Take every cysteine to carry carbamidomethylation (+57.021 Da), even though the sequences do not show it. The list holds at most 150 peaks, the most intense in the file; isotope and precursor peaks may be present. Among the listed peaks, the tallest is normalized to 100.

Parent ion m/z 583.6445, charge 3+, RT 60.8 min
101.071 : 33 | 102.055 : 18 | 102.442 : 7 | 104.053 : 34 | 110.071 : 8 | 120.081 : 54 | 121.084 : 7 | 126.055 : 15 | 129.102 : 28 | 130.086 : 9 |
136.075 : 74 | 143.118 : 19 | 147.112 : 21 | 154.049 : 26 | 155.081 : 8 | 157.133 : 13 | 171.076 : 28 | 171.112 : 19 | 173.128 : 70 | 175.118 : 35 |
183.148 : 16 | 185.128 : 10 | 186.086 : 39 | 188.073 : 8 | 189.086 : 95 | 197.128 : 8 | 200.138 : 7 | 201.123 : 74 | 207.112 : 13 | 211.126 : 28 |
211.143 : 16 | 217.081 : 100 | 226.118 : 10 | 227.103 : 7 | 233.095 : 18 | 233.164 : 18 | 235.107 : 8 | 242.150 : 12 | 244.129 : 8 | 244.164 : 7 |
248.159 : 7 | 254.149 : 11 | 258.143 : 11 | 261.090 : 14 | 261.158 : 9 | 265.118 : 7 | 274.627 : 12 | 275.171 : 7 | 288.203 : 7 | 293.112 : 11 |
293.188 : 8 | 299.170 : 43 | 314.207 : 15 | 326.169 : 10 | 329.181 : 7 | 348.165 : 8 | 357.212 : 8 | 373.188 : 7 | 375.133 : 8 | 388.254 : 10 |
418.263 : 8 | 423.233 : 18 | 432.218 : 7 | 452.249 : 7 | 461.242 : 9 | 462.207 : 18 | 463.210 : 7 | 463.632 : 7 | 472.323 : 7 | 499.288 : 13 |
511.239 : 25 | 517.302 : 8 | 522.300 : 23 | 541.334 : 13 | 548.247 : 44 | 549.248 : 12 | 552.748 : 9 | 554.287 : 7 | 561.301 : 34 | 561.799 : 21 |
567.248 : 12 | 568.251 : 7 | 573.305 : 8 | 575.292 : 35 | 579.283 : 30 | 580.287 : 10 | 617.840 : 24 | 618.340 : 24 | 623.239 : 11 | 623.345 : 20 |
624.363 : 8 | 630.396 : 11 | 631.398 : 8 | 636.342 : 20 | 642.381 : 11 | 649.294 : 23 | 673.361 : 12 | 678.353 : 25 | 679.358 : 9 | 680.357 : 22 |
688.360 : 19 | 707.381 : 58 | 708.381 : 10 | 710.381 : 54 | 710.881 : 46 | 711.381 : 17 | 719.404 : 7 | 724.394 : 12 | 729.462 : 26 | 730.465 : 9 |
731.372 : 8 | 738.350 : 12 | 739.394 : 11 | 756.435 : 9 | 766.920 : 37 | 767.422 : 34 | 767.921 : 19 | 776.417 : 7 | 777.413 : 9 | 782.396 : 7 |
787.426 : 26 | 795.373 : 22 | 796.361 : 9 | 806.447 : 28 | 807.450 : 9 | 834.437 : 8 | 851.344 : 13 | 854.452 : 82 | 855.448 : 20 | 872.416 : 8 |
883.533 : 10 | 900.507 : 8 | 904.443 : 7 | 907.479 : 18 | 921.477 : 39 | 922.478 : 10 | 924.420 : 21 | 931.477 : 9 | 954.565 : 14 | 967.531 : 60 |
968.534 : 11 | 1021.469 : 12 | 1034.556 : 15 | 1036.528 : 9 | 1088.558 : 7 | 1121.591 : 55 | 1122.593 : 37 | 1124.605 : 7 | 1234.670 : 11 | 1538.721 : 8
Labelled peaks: y(1) +R = 175.12; y(3) +QE = 432.22; y(4) +F = 579.28; y(5) +V = 678.35; y(6) +K = 806.45; y(7) +D = 921.48; y(7)++ = 461.24; y(8) +L = 1034.56; y(9) +S = 1121.59; y(9)++ = 561.30; y(10) +I = 1234.67; y(10)++ = 617.84; y(12)++ +GQ = 710.38; y(13)++ +L = 766.92; b(2) +SE = 217.08; y(7)-NH3 = 904.44; y(11)-NH3++ = 673.36; a(2) = 189.09; internal LGQ = 299.17; internal ISL = 314.21; internal QIS = 329.18; internal LDK = 357.21; Q immonium = 101.07; E immonium = 102.06; F immonium = 120.08; F immonium iso1 = 121.08; y(9)++ iso1 = 561.80; y(4) iso1 = 580.29; y(10)++ iso1 = 618.34; y(5) iso1 = 679.36; y(12)++ iso1 = 710.88; y(12)++ iso2 = 711.38; y(13)++ iso1 = 767.42; y(13)++ iso2 = 767.92; y(6) iso1 = 807.45; y(7) iso1 = 922.48; y(9) iso1 = 1122.59
Suggested sequence: SELGQISLDKVFQER
ID confidence: confident
Other possibilities: n/a
Modified residues: none | Chemical formula: C76H125N21O26 | Mass error: +0.7 ppm | Cleavages seen: 11 of 14 | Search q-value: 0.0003 | Protein: Stomatin-like protein 2, mitochondrial (LOC116297468, A0A6P8IA31) | Position in protein: 147-161 | Observed mass: 1747.912 Da

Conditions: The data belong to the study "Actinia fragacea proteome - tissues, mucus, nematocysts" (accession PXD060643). The sample was prepared from Actinia fragacea. Sample details: material: nematocysts; extract: SDT buffer protein extract, trypsin digest. The digest was prepared with trypsin. The mass spectrometer was Q Exactive HF.